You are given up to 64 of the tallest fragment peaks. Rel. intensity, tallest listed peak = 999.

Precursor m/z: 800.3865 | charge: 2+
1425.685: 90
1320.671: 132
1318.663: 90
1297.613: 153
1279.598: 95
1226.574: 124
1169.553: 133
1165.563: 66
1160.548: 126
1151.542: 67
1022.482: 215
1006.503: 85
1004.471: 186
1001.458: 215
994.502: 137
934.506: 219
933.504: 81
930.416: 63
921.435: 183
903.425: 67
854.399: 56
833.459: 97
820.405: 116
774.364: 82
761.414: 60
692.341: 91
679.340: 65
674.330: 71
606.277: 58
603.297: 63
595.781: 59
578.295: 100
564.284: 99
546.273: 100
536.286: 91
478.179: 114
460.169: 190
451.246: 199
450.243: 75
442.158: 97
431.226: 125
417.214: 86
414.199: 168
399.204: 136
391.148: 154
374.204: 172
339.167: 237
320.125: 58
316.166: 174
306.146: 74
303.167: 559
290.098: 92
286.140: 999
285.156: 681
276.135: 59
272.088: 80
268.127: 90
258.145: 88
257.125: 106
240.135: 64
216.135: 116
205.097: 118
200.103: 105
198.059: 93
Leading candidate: unknown
Observed mass: 1598.758 Da

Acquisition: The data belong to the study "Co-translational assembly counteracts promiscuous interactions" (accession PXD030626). The sample comes from Saccharomyces cerevisiae. Sample details: material: affinity pull-down eluate. The digest was prepared with trypsin. The measurements were made on Orbitrap Fusion Lumos. Where isotope peaks gave a fragment's charge, it was converted to its singly charged m/z.